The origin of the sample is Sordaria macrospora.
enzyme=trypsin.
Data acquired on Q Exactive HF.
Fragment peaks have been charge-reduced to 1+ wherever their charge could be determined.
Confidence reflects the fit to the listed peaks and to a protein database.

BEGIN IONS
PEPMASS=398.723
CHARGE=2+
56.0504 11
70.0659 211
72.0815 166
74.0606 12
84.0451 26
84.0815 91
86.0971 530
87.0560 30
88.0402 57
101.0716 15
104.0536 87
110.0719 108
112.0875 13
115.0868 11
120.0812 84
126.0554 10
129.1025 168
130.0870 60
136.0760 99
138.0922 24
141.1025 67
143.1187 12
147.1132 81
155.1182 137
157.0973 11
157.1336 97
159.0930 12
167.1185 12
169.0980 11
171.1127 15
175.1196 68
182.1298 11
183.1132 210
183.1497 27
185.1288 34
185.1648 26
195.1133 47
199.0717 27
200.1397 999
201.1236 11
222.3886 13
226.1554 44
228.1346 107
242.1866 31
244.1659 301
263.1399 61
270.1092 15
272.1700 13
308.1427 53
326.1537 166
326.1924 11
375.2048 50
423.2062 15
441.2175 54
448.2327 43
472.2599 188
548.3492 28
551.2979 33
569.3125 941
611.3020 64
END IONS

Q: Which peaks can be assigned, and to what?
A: y1 +K at 147.1132; y2 +P at 244.1659; y3 +M at 375.2048; y4 +P at 472.2599; y5 +P at 569.3125; b2 +NL at 228.1346; y1-H2O at 129.1025; y1-NH3 at 130.0870; y2-H2O at 226.1554; a1 at 87.0560; a2 at 200.1397; PP-CO internal at 167.1185; PP internal at 195.1133; PPM internal at 326.1537; PPMP internal at 423.2062; imm. P at 70.0659; imm. K-NH3 at 84.0815; imm. L/I at 86.0971; imm. M at 104.0536

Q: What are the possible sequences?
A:
  NLPPMPK - secure, 99%